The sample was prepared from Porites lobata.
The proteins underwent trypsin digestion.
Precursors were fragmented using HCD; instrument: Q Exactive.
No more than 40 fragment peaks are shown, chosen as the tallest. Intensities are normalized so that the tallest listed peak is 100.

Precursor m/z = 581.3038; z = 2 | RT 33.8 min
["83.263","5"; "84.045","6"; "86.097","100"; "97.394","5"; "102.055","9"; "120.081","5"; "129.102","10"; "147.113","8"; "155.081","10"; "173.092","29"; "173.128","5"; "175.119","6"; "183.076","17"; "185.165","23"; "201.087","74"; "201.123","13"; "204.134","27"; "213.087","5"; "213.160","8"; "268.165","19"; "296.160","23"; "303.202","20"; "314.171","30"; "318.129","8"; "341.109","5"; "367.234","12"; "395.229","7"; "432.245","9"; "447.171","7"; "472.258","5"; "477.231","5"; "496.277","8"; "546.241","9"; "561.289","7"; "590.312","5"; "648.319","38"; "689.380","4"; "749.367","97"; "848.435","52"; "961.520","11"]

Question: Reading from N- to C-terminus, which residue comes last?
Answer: K, that is, lysine.

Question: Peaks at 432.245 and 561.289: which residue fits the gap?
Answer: Difference 129.044, in line with glutamate (E) (residue mass 129.043).

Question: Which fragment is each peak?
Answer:
y1+ +K	147.11
y2+ +G	204.13
y3+ +V	303.20
y4+ +E	432.25
y5+ +E	561.29
y6+ +S	648.32
y7+ +T	749.37
y8+ +V	848.44
y9+ +I	961.52
b2+ +EA	201.09
b3+ +I	314.17
y1-H2O+	129.10
y9-H2O++	472.26
b2-H2O+	183.08
b3-H2O+	296.16
b4-H2O+	395.23
b5-H2O+	496.28
a1+	102.06
a2+	173.09
internal VT-CO	173.13
internal IV-CO	185.17
internal VT	201.12
internal IV	213.16
internal TSE	318.13
internal TSEE	447.17
imm(E-H2O)	84.05
imm(L/I)	86.10

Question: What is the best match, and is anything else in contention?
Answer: EAIVTSEEVGK
Estimated confidence: 0.99
Other contenders: none

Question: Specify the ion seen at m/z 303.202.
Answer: The signal at m/z 303.202 is annotated y3+: the last 3 residues (VGK), charge 1+.

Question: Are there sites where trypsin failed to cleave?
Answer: Missed cleavages: none.

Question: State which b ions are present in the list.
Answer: b2 and b3.

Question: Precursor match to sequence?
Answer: By calculation the m/z is 581.3035, which means an error of +0.5 ppm.